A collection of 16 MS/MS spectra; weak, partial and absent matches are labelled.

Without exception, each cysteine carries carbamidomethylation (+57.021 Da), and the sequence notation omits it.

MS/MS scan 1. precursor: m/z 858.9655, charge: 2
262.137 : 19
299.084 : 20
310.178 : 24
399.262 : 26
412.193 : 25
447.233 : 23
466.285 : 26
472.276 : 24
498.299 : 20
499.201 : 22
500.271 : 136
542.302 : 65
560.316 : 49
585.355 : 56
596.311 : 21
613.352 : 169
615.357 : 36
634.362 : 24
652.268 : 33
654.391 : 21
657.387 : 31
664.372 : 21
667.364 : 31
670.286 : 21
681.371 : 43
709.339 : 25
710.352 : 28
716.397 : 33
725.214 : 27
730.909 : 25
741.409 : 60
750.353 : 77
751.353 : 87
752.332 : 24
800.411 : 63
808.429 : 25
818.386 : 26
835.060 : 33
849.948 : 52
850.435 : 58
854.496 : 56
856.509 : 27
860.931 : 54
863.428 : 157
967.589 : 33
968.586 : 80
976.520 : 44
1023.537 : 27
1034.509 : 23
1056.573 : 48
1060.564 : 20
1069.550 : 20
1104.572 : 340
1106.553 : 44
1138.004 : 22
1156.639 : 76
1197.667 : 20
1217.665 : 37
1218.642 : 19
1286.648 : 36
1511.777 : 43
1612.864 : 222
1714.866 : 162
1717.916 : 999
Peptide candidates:
#1 VADK(+86.04)IQLINNM(+15.99)LDK 0.90
Mods: hydroxyisobutyrylation on K4 and oxidation on M11
Organism: Mus musculus
Measured neutral mass: 1715.916 Da
Order taken from the database: V1-D3, N9-L12, D13-K14
Annotated peaks: 1104.57 (y9), 613.35 (b5), 863.43 (y7), 500.27 (b4), 750.35 (y6), 800.41 (y13-18^2), 741.41 (b6), 850.44 (prec-17^2), 854.50 (b7), 849.95 (prec-18^2), 976.52 (y8), 1217.67 (y10), 716.40 (y11^2), 967.59 (b8), 472.28 (a4), 262.14 (y2)

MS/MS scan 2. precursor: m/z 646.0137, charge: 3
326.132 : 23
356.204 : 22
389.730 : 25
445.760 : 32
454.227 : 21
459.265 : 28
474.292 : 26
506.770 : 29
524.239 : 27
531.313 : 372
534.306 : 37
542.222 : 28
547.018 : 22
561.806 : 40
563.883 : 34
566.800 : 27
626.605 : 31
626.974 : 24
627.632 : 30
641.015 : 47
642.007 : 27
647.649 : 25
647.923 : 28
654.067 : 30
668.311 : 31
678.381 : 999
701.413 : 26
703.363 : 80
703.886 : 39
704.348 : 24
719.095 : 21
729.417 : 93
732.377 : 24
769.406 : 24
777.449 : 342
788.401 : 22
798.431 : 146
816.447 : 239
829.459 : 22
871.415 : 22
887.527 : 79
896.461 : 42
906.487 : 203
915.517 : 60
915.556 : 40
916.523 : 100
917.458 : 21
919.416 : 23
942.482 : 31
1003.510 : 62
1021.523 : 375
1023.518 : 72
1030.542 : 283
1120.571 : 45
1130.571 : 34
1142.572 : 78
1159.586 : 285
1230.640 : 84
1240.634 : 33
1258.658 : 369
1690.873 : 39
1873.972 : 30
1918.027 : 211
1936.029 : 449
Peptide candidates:
#1 KIDASK(+86.04)SVDEVFGEVVK 0.90
Mods: hydroxyisobutyrylation on K6
Organism: Mus musculus
Measured neutral mass: 1935.019 Da
Order taken from the database: K1-K6, E14-V15, V16-K17
Annotated peaks: 678.38 (y6), 1936.03 (prec), 1021.52 (y9), 531.31 (y5), 1258.66 (b11), 777.45 (y7), 1159.59 (b10), 1030.54 (b9), 816.45 (b7), 906.49 (y8), 798.43 (b7-18), 729.42 (b6), 703.36 (b12^2), 1142.57 (b10-17), 1003.51 (y9-18), 915.52 (b8), 1120.57 (y10), 1690.87 (b15), 1240.63 (b11-18), 506.77 (b9-18^2), 474.29 (y4), 356.20 (b6-18^2)

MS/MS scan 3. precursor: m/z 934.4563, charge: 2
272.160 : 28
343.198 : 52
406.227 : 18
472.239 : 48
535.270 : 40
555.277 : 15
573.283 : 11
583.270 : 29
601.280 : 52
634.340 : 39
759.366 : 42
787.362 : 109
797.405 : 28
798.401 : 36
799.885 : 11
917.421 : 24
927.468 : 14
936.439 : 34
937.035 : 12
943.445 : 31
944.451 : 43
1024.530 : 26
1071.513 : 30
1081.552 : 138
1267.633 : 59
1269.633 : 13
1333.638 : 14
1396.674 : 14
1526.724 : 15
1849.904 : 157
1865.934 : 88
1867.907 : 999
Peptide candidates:
#1 GK(+86.04)AEEWGVQYVETSAK 0.85
Mods: hydroxyisobutyrylation on K2
Organism: Mus musculus
Measured neutral mass: 1866.898 Da
Order taken from the database: G1-K2, T13-K16
Annotated peaks: 1867.91 (prec), 1081.55 (y10), 787.36 (b6), 1267.63 (y11), 343.20 (b3), 601.28 (b5), 472.24 (b4), 759.37 (a6), 535.27 (y5), 634.34 (y6), 943.45 (b8), 1071.51 (b9), 583.27 (b5-18), 797.41 (y7), 272.16 (b2), 1024.53 (y9), 406.23 (y4), 1396.67 (y12), 1333.64 (b11), 573.28 (a5)

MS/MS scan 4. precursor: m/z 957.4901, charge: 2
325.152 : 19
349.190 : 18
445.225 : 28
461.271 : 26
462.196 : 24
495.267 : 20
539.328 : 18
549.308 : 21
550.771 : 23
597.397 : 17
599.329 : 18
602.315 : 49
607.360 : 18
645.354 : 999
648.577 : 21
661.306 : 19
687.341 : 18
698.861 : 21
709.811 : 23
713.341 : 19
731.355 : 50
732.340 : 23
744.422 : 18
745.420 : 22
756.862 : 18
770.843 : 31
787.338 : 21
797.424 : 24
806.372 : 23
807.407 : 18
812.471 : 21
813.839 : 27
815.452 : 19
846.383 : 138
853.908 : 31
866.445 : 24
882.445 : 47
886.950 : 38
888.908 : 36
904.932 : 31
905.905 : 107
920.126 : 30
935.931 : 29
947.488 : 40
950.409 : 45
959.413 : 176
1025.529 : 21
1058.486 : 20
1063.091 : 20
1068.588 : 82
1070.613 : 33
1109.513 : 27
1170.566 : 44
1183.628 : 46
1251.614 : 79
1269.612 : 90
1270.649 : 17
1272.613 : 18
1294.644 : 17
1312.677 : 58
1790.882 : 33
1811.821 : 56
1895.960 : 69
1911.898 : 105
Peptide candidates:
#1 AASGTK(+86.04)EDPNLVPSISNK 0.40
Measured neutral mass: 1912.966 Da
Annotated peaks: 645.35 (y6), 846.38 (b8), 1269.61 (b12), 1068.59 (y10), 1251.61 (b12-18), 1312.68 (y12), 731.36 (b7), 602.32 (b6), 1183.63 (y11), 1170.57 (b11), 445.23 (internal-TK(+86.04)E), 461.27 (y4), 713.34 (b7-18), 744.42 (y7), 1294.64 (y12-18)

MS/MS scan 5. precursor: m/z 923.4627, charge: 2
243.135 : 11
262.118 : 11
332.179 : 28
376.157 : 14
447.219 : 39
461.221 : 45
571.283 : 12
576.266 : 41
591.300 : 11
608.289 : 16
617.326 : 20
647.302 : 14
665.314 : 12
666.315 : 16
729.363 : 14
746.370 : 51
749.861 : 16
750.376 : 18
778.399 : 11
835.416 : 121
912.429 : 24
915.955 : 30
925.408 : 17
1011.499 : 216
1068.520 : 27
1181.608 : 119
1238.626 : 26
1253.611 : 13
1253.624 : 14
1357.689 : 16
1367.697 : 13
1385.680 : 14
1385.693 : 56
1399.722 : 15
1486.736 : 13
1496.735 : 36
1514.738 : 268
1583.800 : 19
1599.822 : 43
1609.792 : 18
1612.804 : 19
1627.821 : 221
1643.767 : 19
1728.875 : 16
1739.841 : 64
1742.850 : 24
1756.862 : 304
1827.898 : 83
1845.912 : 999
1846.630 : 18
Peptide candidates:
#1 NFNAGGHK(+86.04)VGLGFELEA 0.90
Mods: hydroxyisobutyrylation on K8
Organism: Mus musculus
Measured neutral mass: 1844.911 Da
Order taken from the database: N1-F2, G5-K8
Annotated peaks: 1845.91 (prec), 1756.86 (b16), 1514.74 (b14), 1627.82 (b15), 1011.50 (b9), 835.42 (y8), 1181.61 (b11), 1739.84 (b16-17), 1385.69 (b13), 461.22 (y4), 1599.82 (a15), 1496.74 (b14-18), 332.18 (y3), 1068.52 (b10), 1238.63 (b12), 912.43 (b8), 1609.79 (b15-18), 608.29 (y5), 1728.88 (a16), 1399.72 (y13), 647.30 (y6-18), 376.16 (b3), 1367.70 (b13-18), 1486.74 (a14), 665.31 (y6), 243.14 (internal-EL), 591.30 (b11^2), 778.40 (y7), 262.12 (b2)

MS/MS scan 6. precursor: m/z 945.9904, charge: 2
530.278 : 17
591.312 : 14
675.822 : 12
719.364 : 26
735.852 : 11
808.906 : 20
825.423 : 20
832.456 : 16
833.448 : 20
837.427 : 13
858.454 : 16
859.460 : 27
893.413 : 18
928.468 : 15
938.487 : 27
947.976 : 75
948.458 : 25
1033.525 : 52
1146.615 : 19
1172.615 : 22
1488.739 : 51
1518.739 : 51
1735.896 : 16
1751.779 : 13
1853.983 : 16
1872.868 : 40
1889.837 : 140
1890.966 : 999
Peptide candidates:
#1 IESLSSQLSNLQK(+72.02)ESR 0.40
Measured neutral mass: 1889.966 Da
Annotated peaks: 1890.97 (prec), 1033.53 (y8), 719.36 (y5), 1172.62 (b11), 1146.62 (y9), 530.28 (b5), 832.46 (y6), 858.45 (b8), 928.47 (b9-17), 591.31 (y4)

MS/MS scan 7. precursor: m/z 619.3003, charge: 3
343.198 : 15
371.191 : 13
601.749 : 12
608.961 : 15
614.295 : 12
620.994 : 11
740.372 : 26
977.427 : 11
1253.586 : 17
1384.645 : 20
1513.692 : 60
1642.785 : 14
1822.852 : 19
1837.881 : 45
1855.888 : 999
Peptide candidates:
#1 K(+86.04)QELEEICHDLEAR 0.40
Measured neutral mass: 1854.879 Da
Annotated peaks: 1855.89 (prec), 1513.69 (y12), 740.37 (y6), 1384.65 (y11), 1253.59 (b9), 343.20 (b2)

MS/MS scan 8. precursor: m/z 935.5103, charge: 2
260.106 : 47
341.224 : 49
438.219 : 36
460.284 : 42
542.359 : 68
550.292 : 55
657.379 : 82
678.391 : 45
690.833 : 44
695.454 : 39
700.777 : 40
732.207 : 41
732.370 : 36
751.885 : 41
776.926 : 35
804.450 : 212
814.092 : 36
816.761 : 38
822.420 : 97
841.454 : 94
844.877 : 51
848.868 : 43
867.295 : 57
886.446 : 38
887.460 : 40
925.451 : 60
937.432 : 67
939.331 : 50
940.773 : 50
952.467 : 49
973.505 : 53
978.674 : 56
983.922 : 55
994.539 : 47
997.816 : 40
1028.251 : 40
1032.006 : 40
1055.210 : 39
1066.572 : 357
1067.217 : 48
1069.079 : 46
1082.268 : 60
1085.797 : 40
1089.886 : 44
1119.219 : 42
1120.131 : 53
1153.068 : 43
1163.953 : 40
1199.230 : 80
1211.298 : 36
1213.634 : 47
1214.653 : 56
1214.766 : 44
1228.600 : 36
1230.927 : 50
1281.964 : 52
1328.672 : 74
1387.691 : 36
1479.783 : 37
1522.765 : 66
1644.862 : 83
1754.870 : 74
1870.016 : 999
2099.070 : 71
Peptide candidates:
#1 IITK(+86.04)DFPQYFAVVSR 0.90
Mods: hydroxyisobutyrylation on K4
Organism: Mus musculus
Measured neutral mass: 1869.006 Da
Order taken from the database: T3-K4, P7-Q8, F10-A11, V12-R15
Annotated peaks: 1870.02 (prec), 1066.57 (y9), 804.45 (b6), 822.42 (y13^2), 841.45 (y7), 657.38 (b5), 1328.67 (y11), 542.36 (b4), 1213.63 (y10), 678.39 (y6), 460.28 (y4)

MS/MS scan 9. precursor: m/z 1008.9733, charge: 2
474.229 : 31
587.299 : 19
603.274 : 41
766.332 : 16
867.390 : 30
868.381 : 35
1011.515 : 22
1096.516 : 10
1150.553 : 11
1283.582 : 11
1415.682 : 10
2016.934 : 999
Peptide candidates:
#1 K(+72.02)AVTDFTSEVTYEPDSR 0.40
Measured neutral mass: 2015.932 Da
Annotated peaks: 2016.93 (prec), 603.27 (y5), 474.23 (y4), 867.39 (y7), 587.30 (b5), 766.33 (y6), 1150.55 (b10), 1283.58 (y11)

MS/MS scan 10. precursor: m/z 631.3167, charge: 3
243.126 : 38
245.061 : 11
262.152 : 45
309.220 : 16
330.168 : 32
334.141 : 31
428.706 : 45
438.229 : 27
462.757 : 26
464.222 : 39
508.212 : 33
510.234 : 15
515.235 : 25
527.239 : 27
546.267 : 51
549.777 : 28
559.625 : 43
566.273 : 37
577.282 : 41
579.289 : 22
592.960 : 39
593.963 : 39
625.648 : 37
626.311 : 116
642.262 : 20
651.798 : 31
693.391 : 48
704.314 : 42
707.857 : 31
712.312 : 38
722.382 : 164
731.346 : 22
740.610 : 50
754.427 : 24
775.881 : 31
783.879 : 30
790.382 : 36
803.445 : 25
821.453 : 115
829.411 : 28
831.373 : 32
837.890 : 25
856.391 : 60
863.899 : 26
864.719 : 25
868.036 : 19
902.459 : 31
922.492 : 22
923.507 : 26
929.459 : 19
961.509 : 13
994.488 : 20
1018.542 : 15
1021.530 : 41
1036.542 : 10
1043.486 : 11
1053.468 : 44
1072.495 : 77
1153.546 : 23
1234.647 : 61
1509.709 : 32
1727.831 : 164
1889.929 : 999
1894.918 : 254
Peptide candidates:
#1 NQVAMNPTNTVFDAK(+86.04)R 0.40
Measured neutral mass: 1890.928 Da
Annotated peaks: 722.38 (y5), 821.45 (y6), 1234.65 (y10), 856.39 (b8), 1053.47 (b10-18), 625.65 (prec-17^3), 775.88 (y13^2), 527.24 (b5-17), 803.45 (y6-18), 1153.55 (b11-17), 922.49 (y7), 1018.54 (y8-18), 1036.54 (y8)

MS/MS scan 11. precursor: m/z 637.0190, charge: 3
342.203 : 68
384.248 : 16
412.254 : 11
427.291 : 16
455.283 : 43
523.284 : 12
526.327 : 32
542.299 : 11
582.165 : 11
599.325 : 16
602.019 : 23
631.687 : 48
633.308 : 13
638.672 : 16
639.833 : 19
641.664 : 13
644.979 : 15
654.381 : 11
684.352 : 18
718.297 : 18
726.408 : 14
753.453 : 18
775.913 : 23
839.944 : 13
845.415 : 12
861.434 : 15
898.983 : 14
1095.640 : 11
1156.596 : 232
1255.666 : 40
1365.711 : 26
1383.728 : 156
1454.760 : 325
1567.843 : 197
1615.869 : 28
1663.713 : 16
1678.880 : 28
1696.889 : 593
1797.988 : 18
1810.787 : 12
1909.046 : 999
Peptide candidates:
#1 LVEIAQVPK(+86.04)AHVDEFK 0.90
Mods: hydroxyisobutyrylation on K9
Organism: Mus musculus
Measured neutral mass: 1908.035 Da
Order taken from the database: P8-K9, A10-E14, F15-K16
Annotated peaks: 1909.05 (prec), 1696.89 (y14), 1454.76 (y12), 1156.60 (y9), 1567.84 (y13), 1383.73 (y11), 342.20 (b3), 455.28 (b4), 1255.67 (y10), 526.33 (b5), 1615.87 (b14), 1678.88 (y14-18), 1365.71 (y11-18), 775.91 (y13-17^2), 753.45 (b7), 599.33 (y15^3), 427.29 (a4), 839.94 (y14-18^2), 523.28 (y13^3), 845.42 (y7), 654.38 (b6), 412.25 (internal-IAQV)

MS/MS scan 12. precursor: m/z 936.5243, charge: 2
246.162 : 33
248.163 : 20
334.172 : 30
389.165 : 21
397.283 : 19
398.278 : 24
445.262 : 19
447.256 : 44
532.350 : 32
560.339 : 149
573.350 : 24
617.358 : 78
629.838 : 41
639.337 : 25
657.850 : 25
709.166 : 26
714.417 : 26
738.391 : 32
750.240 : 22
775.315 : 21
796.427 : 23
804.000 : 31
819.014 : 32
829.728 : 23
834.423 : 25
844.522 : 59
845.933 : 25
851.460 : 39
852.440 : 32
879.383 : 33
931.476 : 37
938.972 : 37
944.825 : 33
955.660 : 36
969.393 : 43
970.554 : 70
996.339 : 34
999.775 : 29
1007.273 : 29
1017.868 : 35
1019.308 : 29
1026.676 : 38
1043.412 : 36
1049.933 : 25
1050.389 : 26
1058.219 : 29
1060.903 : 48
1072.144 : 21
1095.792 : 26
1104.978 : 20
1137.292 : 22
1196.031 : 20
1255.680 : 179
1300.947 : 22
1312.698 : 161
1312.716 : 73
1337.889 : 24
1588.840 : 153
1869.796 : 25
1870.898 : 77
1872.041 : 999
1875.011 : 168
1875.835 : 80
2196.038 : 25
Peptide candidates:
#1 GILLYGPPGCGK(+86.04)TLLAR 0.35
Measured neutral mass: 1871.034 Da
Annotated peaks: 1872.04 (prec), 1255.68 (y11), 1312.70 (y12), 1588.84 (y14), 560.34 (b5), 617.36 (b6), 844.52 (y7), 447.26 (internal-LLYG), 851.46 (y15^2), 738.39 (y13^2), 532.35 (a5), 334.17 (internal-LYG), 714.42 (b7), 397.28 (b4)

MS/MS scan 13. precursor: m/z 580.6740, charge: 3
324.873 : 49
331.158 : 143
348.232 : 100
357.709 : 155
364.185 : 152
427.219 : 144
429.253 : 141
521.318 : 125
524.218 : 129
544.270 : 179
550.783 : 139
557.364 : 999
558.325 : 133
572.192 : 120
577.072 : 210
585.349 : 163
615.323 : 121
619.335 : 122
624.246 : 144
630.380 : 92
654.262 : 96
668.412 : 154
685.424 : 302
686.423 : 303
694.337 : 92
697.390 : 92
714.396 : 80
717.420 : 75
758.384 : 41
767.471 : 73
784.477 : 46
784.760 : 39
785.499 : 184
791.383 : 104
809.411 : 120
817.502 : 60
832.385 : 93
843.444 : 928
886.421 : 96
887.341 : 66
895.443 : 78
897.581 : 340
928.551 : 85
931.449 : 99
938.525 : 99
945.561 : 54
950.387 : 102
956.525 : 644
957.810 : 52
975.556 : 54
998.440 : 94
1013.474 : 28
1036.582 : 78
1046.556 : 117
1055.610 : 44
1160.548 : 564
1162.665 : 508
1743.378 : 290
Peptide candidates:
#1 KK(+86.04)ELEEIVQPIISK 0.50
#2 K(+86.04)KELEEIVQPIISK 0.35
Too few site-determining ions to place the modification firmly.
Organism: Mus musculus
Measured neutral mass: 1739.000 Da
Annotated peaks (top candidate): 557.36 (y5), 843.44 (b6), 956.53 (b7), 897.58 (y8), 685.42 (y6), 585.35 (b4), 357.71 (b5^2), 938.53 (b7-18), 697.39 (b11^2), 714.40 (b5), 767.47 (y7-17), 1055.61 (b8)

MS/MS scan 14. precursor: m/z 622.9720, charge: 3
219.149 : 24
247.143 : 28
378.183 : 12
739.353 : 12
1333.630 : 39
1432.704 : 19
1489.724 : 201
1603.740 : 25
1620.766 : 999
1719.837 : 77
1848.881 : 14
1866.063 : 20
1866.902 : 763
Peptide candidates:
#1 FVMGVNHEK(+86.04)YDNSLK 0.40
Measured neutral mass: 1865.894 Da
Annotated peaks: 1620.77 (y13), 1866.90 (prec), 1489.72 (y12), 1719.84 (y14), 1333.63 (y10), 247.14 (b2), 1603.74 (y13-17), 219.15 (a2), 1432.70 (y11), 378.18 (b3), 739.35 (y6)

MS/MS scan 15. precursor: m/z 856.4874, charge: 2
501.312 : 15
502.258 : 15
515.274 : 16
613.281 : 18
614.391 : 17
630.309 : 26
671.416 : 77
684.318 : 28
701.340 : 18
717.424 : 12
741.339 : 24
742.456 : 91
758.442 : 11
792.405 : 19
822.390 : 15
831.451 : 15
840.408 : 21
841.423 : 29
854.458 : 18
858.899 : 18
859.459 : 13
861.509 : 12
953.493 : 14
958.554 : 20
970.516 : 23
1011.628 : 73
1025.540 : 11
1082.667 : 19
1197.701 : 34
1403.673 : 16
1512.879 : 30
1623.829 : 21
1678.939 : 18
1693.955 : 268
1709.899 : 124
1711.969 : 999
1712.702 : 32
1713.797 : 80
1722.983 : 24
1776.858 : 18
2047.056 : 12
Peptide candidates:
#1 QATK(+86.04)DAGVIAGLNVLR 0.85
Mods: hydroxyisobutyrylation on K4
Measured neutral mass: 1710.960 Da
Order taken from the database: Q1-A2, T3-K4, G7-I9, N13-R16
Annotated peaks: 1711.97 (prec), 742.46 (y7), 671.42 (y6), 1011.63 (y10), 1197.70 (y12), 1512.88 (y14), 684.32 (b6-17), 630.31 (b5), 741.34 (b7-17), 970.52 (b9), 840.41 (b8-17), 1082.67 (y11), 613.28 (b5-17), 701.34 (b6), 614.39 (y5), 515.27 (b4), 501.31 (y4), 953.49 (b9-17)

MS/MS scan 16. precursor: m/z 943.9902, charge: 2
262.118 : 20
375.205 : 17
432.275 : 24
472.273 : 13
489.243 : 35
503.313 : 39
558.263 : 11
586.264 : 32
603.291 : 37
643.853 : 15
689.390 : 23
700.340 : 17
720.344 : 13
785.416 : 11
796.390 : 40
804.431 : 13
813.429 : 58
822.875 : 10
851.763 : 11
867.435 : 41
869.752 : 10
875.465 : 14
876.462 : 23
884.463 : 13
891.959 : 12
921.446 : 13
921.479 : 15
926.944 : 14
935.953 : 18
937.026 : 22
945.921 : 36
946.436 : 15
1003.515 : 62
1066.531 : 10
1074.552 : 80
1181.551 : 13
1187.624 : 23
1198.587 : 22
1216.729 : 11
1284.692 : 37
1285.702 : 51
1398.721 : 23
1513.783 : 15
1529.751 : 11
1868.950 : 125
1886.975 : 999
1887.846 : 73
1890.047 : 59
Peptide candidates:
#1 NFINNPLAQADWAAK(+86.04)K 0.90
Mods: hydroxyisobutyrylation on K15
Organism: Mus musculus
Measured neutral mass: 1885.966 Da
Order taken from the database: N1-F2, A14-K16
Annotated peaks: 1886.98 (prec), 1074.55 (y9), 1003.52 (y8), 813.43 (b7), 1285.70 (y11 iso1), 867.44 (b8-17), 796.39 (b7-17), 503.31 (y4), 1284.69 (y11), 603.29 (b5), 489.24 (b4), 586.26 (b5-17), 432.28 (y3), 689.39 (y5), 1187.62 (y10), 1398.72 (y12), 1198.59 (b11), 262.12 (b2), 375.21 (b3), 700.34 (b6), 875.47 (y7), 1181.55 (b11-17), 804.43 (y6), 884.46 (b8), 1066.53 (b10-17)

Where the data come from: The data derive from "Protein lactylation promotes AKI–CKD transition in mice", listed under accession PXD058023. The sample derives from Mus musculus. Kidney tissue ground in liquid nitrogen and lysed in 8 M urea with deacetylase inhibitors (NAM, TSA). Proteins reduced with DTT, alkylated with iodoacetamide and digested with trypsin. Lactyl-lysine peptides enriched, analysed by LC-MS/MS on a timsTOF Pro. The proteins were cleaved with trypsin. Instrument used: timsTOF Pro. Processing: isotope clusters collapsed and converted to charge 1; other peaks left as measured.